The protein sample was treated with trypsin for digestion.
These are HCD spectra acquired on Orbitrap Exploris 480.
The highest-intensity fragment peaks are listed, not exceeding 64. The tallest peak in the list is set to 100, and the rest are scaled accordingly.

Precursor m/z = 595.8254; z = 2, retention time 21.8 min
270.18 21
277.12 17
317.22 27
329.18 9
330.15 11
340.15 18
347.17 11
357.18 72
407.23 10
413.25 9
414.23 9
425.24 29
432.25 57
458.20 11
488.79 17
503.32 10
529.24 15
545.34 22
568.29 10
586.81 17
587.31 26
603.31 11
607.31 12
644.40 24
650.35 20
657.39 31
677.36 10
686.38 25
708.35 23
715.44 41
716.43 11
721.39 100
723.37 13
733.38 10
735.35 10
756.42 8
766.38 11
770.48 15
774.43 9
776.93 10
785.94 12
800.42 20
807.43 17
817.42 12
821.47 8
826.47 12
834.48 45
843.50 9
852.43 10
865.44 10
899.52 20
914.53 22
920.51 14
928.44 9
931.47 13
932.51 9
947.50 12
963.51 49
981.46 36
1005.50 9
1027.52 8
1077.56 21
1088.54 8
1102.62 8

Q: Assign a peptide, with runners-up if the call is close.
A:
- LNEIAM(ox)SVIGK [0.99]

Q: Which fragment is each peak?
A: [(721.39, "y7"), (357.18, "b3"), (963.51, "y9"), (834.48, "y8"), (657.39, "y7-64"), (317.22, "y3"), (587.31, "precursor-17^2"), (1077.56, "y10"), (650.35, "y6"), (340.15, "b3-17"), (770.48, "y8-64"), (503.32, "y5"), (329.18, "a3"), (1027.52, "b10-17")]
Probably co-isolated: GLVLVTGTTGSGK (2+, m/z 595.34): b3 270.18, y7 607.31, y8 708.35, b10 899.52, y10 920.51